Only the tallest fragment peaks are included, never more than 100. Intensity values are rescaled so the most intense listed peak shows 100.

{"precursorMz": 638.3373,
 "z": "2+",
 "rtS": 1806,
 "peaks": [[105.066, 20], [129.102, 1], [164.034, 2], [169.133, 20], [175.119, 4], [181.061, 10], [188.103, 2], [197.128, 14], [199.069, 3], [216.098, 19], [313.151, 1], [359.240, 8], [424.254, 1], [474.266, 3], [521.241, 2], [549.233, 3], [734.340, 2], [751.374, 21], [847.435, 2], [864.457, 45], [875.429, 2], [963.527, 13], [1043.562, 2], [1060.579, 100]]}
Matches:
- SQPVLNYDALR - confident, 99%
Modified residues: none
Calculated monoisotopic mass: 1274.6619 Da
Backbone bonds with an ion: 7 of 10
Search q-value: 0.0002
Measured neutral mass: 1274.660 Da
Cleavage: one end was not made by the enzyme
Residues the ladder does not order: S1-Q2, N6-Y7, A9-L10
Ions assigned: 169.133 (int PV-CO) | 175.119 (y1) | 188.103 (a2) | 197.128 (int PV) | 199.069 (b2-NH3) | 216.098 (b2) | 313.151 (b3) | 359.240 (y3) | 424.254 (int PVLN) | 474.266 (y4) | 734.340 (y6-NH3) | 751.374 (y6) | 847.435 (y7-NH3) | 864.457 (y7) | 963.527 (y8) | 1043.562 (y9-NH3) | 1060.579 (y9)

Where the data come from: Enzyme used for proteolysis: trypsin.